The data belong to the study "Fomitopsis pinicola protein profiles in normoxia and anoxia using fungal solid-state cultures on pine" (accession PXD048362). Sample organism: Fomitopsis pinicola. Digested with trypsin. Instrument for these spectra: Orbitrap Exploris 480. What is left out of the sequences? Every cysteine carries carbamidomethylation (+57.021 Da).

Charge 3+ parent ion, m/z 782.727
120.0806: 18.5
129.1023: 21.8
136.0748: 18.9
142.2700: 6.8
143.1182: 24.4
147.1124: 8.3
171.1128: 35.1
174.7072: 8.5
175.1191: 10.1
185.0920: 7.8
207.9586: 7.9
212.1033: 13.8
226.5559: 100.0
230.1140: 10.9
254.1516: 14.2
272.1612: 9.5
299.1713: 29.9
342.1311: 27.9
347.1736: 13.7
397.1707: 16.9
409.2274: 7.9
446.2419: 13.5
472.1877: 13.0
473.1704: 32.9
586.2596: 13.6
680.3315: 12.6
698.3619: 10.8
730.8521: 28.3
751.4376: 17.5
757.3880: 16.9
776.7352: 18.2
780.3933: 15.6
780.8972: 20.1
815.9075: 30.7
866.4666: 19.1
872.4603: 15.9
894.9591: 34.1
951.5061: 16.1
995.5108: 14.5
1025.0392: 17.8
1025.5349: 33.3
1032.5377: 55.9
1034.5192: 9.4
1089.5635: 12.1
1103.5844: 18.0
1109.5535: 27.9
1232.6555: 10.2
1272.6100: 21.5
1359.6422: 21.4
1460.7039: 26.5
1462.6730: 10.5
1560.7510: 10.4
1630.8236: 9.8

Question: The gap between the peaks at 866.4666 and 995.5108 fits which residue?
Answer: The gap comes to 129.0442. The residue that fits is glutamate (E), residue mass 129.0426.

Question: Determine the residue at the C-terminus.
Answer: Residue: arginine (R).

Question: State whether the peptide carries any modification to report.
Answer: No.

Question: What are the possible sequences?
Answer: QTEMLIAVTSYNEDKTLYAR (prob. 99%)

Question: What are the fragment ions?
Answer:
171.1128  int AV
473.1704  b4-NH3
815.9075  y14^2
730.8521  y12^2
342.1311  b3-NH3
1109.5535  y9
1460.7039  y12
143.1182  int AV-CO
1272.6100  y10
1359.6422  y11
780.8972  y13^2 13C
866.4666  y7
136.0748  Imm-Y
776.7352  precursor-H2O^3
751.4376  y6
872.4603  y15^2
780.3933  y13^2
995.5108  y8
254.1516  int AVT-H2O
212.1033  b2-H2O
586.2596  b5-NH3
472.1877  b4-H2O
680.3315  y11^2
230.1140  b2
698.3619  b6-H2O
1462.6730  b13-H2O
175.1191  y1
1630.8236  y14
272.1612  int AVT
409.2274  y3

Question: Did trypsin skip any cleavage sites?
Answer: It contains 1, located after K15.

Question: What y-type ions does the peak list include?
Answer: y1, y3, y6, y7, y8, y9, y10, y11, y12, y13, y14 and y15.